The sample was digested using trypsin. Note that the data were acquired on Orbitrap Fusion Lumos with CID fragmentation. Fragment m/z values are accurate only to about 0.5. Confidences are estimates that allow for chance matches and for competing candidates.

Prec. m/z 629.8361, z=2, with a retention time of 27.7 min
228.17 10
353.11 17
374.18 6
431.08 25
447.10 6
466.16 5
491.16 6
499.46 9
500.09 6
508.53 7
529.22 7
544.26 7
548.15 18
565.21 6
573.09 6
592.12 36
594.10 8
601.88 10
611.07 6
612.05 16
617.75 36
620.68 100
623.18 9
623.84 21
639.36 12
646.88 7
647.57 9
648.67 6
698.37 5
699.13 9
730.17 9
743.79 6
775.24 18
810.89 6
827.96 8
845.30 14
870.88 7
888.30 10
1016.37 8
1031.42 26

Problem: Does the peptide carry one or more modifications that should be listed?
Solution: No, there is none to report.

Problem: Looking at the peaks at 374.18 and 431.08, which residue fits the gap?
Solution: Observed 56.90, residue mass 57.02, matched to glycine (G).

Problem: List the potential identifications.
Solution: INGEDVSIGVQK
Estimated confidence: 0.99

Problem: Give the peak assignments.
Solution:
m/z 228.17: b2
m/z 374.18: y3
m/z 431.08: y4
m/z 529.22: b5
m/z 544.26: y5
m/z 573.09: y11^2+
m/z 611.07: b6-17
m/z 620.68: prec-18^2+
m/z 730.17: y7
m/z 845.30: y8
m/z 1031.42: y10

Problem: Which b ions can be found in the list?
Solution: b2 and b5.

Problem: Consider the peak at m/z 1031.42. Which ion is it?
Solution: Ion: y10. m/z: 1031.42. Corresponds to the last 10 residues (GEDVSIGVQK), charge 1+.

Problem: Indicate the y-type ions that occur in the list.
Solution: y3, y4, y5, y7, y8, y10 and y11.

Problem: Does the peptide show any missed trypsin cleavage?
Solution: It has none.